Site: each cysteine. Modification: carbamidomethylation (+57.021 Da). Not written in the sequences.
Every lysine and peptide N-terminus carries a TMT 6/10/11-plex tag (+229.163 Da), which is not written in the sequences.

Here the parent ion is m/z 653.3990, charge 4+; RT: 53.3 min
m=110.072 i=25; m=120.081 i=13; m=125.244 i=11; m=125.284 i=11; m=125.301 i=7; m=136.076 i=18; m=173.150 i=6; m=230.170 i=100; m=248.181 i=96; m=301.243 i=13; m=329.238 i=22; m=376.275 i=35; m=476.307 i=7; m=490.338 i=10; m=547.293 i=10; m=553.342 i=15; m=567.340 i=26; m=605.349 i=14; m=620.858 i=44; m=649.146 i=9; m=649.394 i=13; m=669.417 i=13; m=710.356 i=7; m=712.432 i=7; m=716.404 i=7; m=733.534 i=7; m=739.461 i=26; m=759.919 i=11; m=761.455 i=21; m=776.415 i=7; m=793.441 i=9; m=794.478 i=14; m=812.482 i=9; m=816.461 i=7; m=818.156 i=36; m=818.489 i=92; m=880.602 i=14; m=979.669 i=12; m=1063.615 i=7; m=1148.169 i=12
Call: VFEGNKPSNSIVFKK
Confidence in the match: almost certain
Mods: only the fixed ones; Chemical formula: C110[13C]16H204N24[15N]4O30; Calculated monoisotopic mass: 2609.5716 Da; Bond coverage: 11 of 14; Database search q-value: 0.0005; Protein's organism: Gadus morhua; Order taken from the database: G4-N5, P7-N9
Interpreted peaks:
m=110.072 i=25 "?"; m=120.081 i=13 "imm(F)"; m=125.244 i=11 "?"; m=125.284 i=11 "?"; m=125.301 i=7 "?"; m=136.076 i=18 "?"; m=173.150 i=6 "?"; m=230.170 i=100 "tag ion"; m=248.181 i=96 "?"; m=301.243 i=13 "a(1)"; m=329.238 i=22 "b(1)"; m=376.275 i=35 "y(1)"; m=476.307 i=7 "b(2)"; m=490.338 i=10 "y(4)²⁺"; m=547.293 i=10 "?"; m=553.342 i=15 "?"; m=567.340 i=26 "b(6)²⁺"; m=605.349 i=14 "b(3)"; m=620.858 i=44 "?"; m=649.146 i=9 "precursor-NH3⁴⁺"; m=649.394 i=13 "precursor-NH3⁴⁺ M+1"; m=669.417 i=13 "y(12)³⁺"; m=710.356 i=7 "?"; m=712.432 i=7 "y(13)³⁺"; m=716.404 i=7 "b(9)²⁺"; m=733.534 i=7 "y(2)"; m=739.461 i=26 "y(9)²⁺"; m=759.919 i=11 "b(10)²⁺"; m=761.455 i=21 "y(14)³⁺"; m=776.415 i=7 "b(5)"; m=793.441 i=9 "?"; m=794.478 i=14 "?"; m=812.482 i=9 "?"; m=816.461 i=7 "b(11)²⁺"; m=818.156 i=36 "?"; m=818.489 i=92 "?"; m=880.602 i=14 "y(3)"; m=979.669 i=12 "y(4)"; m=1063.615 i=7 "?"; m=1148.169 i=12 "?"

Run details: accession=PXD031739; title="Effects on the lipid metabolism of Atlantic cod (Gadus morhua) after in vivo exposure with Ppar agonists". The specimen is from Gadus morhua. Conditions of this sample: material: liver. The proteins had been digested by trypsin. Precursors were fragmented using HCD; instrument: Q Exactive.